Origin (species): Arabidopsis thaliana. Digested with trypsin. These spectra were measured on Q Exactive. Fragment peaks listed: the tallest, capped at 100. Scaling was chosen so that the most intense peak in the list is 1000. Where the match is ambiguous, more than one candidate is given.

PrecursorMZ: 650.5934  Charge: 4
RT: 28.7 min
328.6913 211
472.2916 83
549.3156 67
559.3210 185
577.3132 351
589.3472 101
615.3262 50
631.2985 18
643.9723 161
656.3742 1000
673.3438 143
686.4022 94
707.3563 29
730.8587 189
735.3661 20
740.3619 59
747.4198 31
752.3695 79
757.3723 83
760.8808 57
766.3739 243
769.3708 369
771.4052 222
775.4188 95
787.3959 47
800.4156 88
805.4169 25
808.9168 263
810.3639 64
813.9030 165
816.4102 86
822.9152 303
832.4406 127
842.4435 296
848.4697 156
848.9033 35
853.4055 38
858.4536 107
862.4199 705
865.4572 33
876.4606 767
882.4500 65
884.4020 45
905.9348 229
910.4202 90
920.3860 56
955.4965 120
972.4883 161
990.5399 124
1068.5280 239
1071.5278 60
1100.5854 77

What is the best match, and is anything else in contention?
RLSGYPTTPKEDDALLADPSLSPR - 99%

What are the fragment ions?
472.29 (y4), 559.32 (y5), 656.37 (y6), 328.69 (y6++), 771.41 (y7), 842.44 (y8), 577.31 (b5), 775.42 (b7), 876.46 (b8), 673.34 (b12++), 730.86 (b13++), 766.37 (b14++), 822.92 (b15++), 972.49 (b18++), 805.42 (y15-NH3++), 858.45 (b8-H2O), 955.50 (b9-H2O), 757.37 (b14-H2O++), 813.90 (b15-H2O++), 549.32 (a5), 747.42 (a7), 848.47 (a8)

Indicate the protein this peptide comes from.
COP9 signalosome complex subunit 3 (AT9943_LOCUS19111, A0A7G2FEI6), residues 852 to 875 (not unique: other genes encoding it, 4).

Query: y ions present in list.
y4, y5, y6, y7 and y8.

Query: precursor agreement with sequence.
The calculated value is m/z 650.5895, and the resulting error is +6.0 ppm.